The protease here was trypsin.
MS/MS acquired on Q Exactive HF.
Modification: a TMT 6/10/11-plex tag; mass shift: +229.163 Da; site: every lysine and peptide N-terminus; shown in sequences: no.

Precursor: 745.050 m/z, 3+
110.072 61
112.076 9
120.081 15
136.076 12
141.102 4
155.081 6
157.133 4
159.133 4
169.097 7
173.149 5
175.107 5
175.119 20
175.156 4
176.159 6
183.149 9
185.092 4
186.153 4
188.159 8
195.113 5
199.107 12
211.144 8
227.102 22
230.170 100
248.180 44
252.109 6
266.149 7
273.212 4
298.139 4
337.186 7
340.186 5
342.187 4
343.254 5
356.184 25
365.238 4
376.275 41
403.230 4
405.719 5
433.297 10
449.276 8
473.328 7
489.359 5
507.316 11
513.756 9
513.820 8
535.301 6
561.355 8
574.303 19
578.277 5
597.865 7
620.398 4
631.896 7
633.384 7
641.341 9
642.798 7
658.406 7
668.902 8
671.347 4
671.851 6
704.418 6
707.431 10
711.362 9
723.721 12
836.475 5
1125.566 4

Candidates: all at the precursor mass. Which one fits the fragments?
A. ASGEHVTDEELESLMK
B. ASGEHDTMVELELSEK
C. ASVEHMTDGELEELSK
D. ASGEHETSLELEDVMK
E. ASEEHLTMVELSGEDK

It's A: ASGEHVTDEELESLMK. The b and y ion matches total 12 for A, 4 for B, 1 for C, 5 for D and 1 for E.

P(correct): 0.99
Assignments: imm. H at 110.072, whole tag at 230.170, a1 at 273.212, b5 2+ at 356.184, y1 at 376.275, b6 2+ at 405.719, y2 at 507.316, b8 2+ at 513.756, b4 at 574.303, b9 2+ at 578.277, y3 at 620.398, b10 2+ at 642.798, y4 at 707.431, b5 at 711.362, y5 at 836.475